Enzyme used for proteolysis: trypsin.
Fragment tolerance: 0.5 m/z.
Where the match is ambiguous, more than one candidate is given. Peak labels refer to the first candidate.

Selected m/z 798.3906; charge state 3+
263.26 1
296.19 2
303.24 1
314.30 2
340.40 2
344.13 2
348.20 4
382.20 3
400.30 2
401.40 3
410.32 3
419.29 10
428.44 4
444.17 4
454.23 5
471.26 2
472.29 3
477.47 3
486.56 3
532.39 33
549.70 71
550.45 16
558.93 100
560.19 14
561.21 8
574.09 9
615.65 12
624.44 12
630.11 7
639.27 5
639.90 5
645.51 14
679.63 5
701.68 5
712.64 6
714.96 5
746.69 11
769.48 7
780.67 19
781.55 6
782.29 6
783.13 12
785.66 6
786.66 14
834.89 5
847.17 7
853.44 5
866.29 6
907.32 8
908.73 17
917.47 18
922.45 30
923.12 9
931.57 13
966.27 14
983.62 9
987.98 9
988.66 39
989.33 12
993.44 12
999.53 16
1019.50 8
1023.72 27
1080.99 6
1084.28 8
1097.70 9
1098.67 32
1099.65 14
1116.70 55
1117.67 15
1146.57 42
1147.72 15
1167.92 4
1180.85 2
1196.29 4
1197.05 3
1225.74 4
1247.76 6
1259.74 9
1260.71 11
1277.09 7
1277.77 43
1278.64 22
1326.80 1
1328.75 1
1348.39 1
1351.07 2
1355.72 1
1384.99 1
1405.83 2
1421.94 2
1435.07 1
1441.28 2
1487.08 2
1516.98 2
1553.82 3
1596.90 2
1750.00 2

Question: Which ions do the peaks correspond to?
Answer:
y2 +YR[Label:13C(6)15N(4)]	348.20
y3 +A	419.29
y4 +I	532.39
y5 +I	645.51
y9	1019.50
y10 +P	1116.70
y10++	558.93
y11 +M	1247.76
y11++	624.44
y16++	917.47
b5	560.19
b9	999.53
b10 +F	1146.57
b10++	574.09
b11 +M	1277.77
b17++	931.57
b18++ +I	987.98
b19++ +A	1023.72
y16-H2O++	908.73
y17-H2O++	966.27
b17-H2O++	922.45
y13-H2O++ or y6	746.69
y10 iso1	1117.67
b10 iso1	1147.72
b11 iso1	1278.64

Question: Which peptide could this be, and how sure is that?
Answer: ITTEDPLNDFMPDTGTIIAYR[Label:13C(6)15N(4)] [high]

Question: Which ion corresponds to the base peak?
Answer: m/z: 558.93 | Ion: y10++ | Description: the last 10 residues (PDTGTIIAYR), charge 2+

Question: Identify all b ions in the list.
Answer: b5, b9, b10, b11, b17, b18 and b19.

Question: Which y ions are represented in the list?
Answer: y2, y3, y4, y5, y9, y10, y11 and y16.